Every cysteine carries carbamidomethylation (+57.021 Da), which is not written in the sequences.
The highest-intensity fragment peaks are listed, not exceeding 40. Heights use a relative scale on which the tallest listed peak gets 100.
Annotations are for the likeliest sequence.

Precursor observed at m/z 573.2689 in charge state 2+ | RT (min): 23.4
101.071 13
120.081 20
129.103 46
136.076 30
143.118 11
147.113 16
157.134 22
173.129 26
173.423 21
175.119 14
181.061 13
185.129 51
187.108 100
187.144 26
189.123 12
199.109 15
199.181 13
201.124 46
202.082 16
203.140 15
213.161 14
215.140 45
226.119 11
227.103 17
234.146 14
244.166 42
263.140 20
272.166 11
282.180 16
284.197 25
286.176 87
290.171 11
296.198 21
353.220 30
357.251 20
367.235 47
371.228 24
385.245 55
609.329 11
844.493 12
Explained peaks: 147.11 y1 +K; 234.15 y2 +S; 609.33 y5 +FDI; 129.10 y1-H2O; 101.07 immonium Q; 120.08 immonium F
Peptide: NM(+15.99)FQFDISK
Assignment confidence: weak, 45%
Not ruled out: NM(+15.99)FQFDLSK - weak, 45%

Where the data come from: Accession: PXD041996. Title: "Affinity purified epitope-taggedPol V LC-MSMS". Sample species: Arabidopsis thaliana. Sample details: strain: T87 cell line; material: cultured cells; genotype: stably expressing 3xFLAG-10xHis-NRPE1 and GFP; extract: anti-FLAG affinity purified Pol V complex; medium: JPL3 medium. Proteins were subjected to digestion with trypsin. Spectra from Q Exactive, fragmentation method HCD.